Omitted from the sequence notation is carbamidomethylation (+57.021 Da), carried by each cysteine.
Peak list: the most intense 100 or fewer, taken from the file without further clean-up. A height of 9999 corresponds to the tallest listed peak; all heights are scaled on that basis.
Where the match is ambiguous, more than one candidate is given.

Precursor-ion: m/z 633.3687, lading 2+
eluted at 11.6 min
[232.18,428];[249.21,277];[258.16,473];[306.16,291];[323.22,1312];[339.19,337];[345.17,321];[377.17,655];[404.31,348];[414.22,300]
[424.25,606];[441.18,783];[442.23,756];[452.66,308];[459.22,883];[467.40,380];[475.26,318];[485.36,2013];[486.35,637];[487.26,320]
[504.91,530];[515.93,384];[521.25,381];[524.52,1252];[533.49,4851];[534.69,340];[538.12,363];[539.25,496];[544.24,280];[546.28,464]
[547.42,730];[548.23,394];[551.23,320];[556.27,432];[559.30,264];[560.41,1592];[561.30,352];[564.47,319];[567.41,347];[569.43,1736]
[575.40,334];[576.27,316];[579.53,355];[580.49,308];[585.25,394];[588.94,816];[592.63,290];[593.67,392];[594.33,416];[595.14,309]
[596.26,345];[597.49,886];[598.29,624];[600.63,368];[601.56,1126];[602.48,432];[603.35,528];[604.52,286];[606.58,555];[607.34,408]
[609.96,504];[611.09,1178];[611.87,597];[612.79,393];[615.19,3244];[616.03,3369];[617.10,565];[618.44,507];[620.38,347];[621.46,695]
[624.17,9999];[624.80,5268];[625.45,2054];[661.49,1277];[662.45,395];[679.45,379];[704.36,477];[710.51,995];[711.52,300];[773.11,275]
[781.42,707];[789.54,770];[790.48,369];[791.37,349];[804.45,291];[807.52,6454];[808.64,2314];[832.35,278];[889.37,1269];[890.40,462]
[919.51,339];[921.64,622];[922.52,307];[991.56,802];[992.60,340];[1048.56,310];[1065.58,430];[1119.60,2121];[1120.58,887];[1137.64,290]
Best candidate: AEGSNPPKPLKK
Confidence: 99%
Not ruled out: -
Modifications: none; Calculated mass: 1264.7139 Da; Error: +7.0 ppm; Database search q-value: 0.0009
Identified fragments: 345.17: b4; 441.18: b5-H2O; 459.22: b5; 467.40: y4-H2O; 485.36: y4; 486.35: y4 13C; 524.52: y10-H2O++; 533.49: y10++; 539.25: b6-NH3; 556.27: b6; 560.41: b11++; 588.94: y11-H2O++; 624.17: precursor-H2O++; 710.51: y6; 711.52: y6 13C; 781.42: b8; 807.52: y7; 808.64: y7 13C; 921.64: y8; 922.52: y8 13C; 991.56: b10; 992.60: b10 13C; 1065.58: y10; 1119.60: b11; 1120.58: b11 13C

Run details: The sample: run type: standard; material: synthetic tryptic peptide pool. Instrument = Orbitrap Fusion ETD; fragmentation = CID. Low-resolution MS/MS; allow 0.5 m/z on fragment masses. Source: synthetic peptides.